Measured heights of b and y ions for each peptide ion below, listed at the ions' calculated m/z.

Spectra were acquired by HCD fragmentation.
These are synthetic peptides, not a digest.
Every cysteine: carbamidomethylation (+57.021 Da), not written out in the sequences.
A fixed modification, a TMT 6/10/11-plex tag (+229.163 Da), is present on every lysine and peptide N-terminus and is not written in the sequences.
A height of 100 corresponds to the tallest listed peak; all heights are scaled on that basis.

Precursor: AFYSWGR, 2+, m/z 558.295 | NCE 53
Mz 175.119 Int 63 <y1>; Mz 232.140 Int 17 <y2>; Mz 301.207 Int 100 <b1>; Mz 418.220 Int 8 <y3>; Mz 448.276 Int 79 <b2>;
Mz 505.252 Int 6 <y4>; Mz 611.339 Int 22 <b3>; Mz 668.315 Int 3 <y5>; Mz 698.371 Int 5 <b4>

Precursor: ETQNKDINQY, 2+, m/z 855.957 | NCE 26
Mz 310.140 Int 3 <y2>; Mz 359.213 Int 16 <b1>; Mz 424.183 Int 4 <y3>; Mz 460.260 Int 4 <b2>; Mz 530.314 Int 9 <b5++>;
Mz 537.267 Int 1 <y4>; Mz 587.827 Int 95 <b6++>; Mz 588.319 Int 27 <b3>; Mz 644.369 Int 32 <b7++>; Mz 701.391 Int 49 <b8++>;
Mz 702.362 Int 7 <b4>; Mz 765.420 Int 100 <b9++>; Mz 1009.552 Int 5 <y6>; Mz 1059.620 Int 4 <b5>; Mz 1123.594 Int 8 <y7>;
Mz 1174.647 Int 9 <b6>; Mz 1251.653 Int 5 <y8>; Mz 1287.731 Int 10 <b7>; Mz 1352.701 Int 17 <y9>; Mz 1401.774 Int 6 <b8>

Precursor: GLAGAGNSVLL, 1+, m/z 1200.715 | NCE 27
Mz 287.192 Int 4 <b1>; Mz 400.276 Int 16 <b2>; Mz 471.313 Int 30 <b3>; Mz 528.334 Int 13 <b4>; Mz 599.371 Int 34 <b5>;
Mz 656.393 Int 15 <b6>; Mz 730.409 Int 3 <y8>; Mz 770.436 Int 30 <b7>; Mz 801.446 Int 4 <y9>; Mz 857.468 Int 45 <b8>;
Mz 914.531 Int 3 <y10>; Mz 956.536 Int 100 <b9>; Mz 1069.620 Int 97 <b10>